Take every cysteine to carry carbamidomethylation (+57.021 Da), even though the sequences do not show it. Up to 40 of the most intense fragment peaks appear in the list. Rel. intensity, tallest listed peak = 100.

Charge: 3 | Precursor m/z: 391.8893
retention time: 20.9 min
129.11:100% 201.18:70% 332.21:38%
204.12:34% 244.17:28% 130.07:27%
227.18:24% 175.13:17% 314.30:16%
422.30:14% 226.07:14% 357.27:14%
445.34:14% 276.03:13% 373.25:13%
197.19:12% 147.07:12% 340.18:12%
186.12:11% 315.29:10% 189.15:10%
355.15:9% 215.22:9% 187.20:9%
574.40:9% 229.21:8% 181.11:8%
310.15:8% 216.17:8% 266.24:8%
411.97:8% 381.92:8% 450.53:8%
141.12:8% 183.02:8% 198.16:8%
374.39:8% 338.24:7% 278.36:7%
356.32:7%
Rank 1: KDLENEIKGK
Chance of being right: 0.99
Alternative assignments: nothing close
Calculated mass: 1172.6401 Da; Error: +5.1 ppm; Share of listed intensity explained: 41%; Taxon: Homo sapiens; Measured neutral mass: 1172.646 Da; Residues the ladder does not order: K1-D2, E4-N5
Identified fragments: {"y1-18": 129.11, "y1": 147.07, "y2-18": 186.12, "y2": 204.12, "b2": 244.17, "y3": 332.21, "b3-17": 340.18, "b3": 357.27, "y4": 445.34, "y5": 574.40}

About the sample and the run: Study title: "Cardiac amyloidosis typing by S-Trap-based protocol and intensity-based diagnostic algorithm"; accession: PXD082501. Source organism: Homo sapiens. The study proposes an S-Trap-based microproteomics workflow on laser-capture microdissected Congo-red-positive areas of endomyocardial biopsies, with an intensity-based scoring algorithm for amyloid typing. Mass spectrometry typing was compared with immunohistochemistry and clinical data in patients with cardiac amyloidosis and inconclusive immunohistochemistry or atypical phenotype. Digestion was done with trypsin. MS instrument: Orbitrap Fusion | fragmentation: HCD. Fragment m/z values are accurate only to about 0.5.